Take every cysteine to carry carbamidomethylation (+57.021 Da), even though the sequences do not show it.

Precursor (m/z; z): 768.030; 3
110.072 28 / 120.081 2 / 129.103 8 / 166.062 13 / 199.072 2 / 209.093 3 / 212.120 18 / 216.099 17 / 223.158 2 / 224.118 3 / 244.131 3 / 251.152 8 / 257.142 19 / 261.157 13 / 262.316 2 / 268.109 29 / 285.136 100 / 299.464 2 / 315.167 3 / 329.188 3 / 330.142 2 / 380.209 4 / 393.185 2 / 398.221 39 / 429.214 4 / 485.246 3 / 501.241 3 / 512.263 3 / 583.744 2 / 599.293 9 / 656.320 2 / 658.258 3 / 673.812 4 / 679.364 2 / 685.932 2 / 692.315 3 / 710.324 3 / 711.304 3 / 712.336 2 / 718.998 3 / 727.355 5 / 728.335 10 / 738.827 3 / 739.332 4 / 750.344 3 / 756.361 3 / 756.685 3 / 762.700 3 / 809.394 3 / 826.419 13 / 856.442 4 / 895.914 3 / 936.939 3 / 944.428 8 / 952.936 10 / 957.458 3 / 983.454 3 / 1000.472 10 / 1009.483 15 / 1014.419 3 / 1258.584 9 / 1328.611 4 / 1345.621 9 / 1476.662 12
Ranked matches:
1. FHLNTNVMSGSNGSKENSHNK [0.99]
Modified residues: none
Calculated mass: 2301.0556 Da
Matched intensity: 76%
From protein: ADP-ribose pyrophosphatase, mitochondrial (NUDT9, Q9BW91)
Protein positions: 44-64
Organism: Homo sapiens
Precursor neutral mass: 2301.068 Da
Order not fixed by the main ion series: F1-H2, T5-N6, G10-N12, G13-S14, N20-K21
Ions assigned: 110.072: H immonium | 120.081: F immonium | 129.103: y(1)-H2O | 216.099: internal NT | 223.158: internal HL-CO | 244.131: y(2)-NH3 | 251.152: internal HL | 257.142: a(2) | 261.157: y(2) | 285.136: b(2) | 315.167: internal TNV | 330.142: internal NTN | 380.209: b(3)-H2O | 398.221: b(3) | 429.214: internal NTNV | 485.246: y(4) | 512.263: b(4) | 599.293: y(5) | 710.324: b(6)-NH3 | 711.304: y(6)-NH3 | 727.355: b(6) | 728.335: y(6) | 738.827: y(14)^2 | 739.332: y(14)^2 M+1 | 809.394: b(7)-NH3 | 826.419: b(7) | 856.442: y(7) | 895.914: y(17)^2 | 944.428: b(18)-NH3^2 | 952.936: b(18)^2 | 957.458: b(8) | 983.454: y(9)-NH3 | 1000.472: y(9) | 1009.483: y(19)^2 | 1258.584: y(12) | 1345.621: y(13) | 1476.662: y(14)

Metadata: The sample was prepared from Homo sapiens. Fragmentation mode: HCD.